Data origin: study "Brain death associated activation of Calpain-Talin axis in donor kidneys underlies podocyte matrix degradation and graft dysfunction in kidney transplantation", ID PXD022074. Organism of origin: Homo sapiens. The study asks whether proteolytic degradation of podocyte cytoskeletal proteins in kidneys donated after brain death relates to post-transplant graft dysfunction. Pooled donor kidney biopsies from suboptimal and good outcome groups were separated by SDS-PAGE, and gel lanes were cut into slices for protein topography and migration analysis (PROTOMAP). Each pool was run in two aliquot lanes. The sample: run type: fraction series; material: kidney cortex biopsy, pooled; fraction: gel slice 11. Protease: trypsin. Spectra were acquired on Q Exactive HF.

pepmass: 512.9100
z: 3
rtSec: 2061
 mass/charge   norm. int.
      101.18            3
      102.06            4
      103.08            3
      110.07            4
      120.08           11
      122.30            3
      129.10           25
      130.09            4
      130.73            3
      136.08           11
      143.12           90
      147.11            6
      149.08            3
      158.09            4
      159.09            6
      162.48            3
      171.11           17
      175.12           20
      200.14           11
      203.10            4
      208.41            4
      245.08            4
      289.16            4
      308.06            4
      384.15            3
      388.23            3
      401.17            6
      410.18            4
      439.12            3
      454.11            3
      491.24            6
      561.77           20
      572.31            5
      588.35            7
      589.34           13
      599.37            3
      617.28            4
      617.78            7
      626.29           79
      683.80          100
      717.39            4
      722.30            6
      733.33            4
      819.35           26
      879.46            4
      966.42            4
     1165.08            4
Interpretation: AVDERFPGC(pam)MQGR
Match confidence: 0.75
Lower-ranked matches: none of these (0.25)
Assigned peaks: [(102.06, "E immonium"), (120.08, "F immonium"), (143.12, "a2"), (158.09, "y1-NH3"), (171.11, "b2"), (175.12, "y1"), (245.08, "DE internal"), (410.18, "y7++"), (491.24, "y4"), (561.77, "y9++"), (617.28, "y10-H2O++"), (617.78, "y10-NH3++"), (626.29, "y10++"), (683.80, "y11++"), (722.30, "y6"), (733.33, "y12++"), (819.35, "y7"), (966.42, "y8")]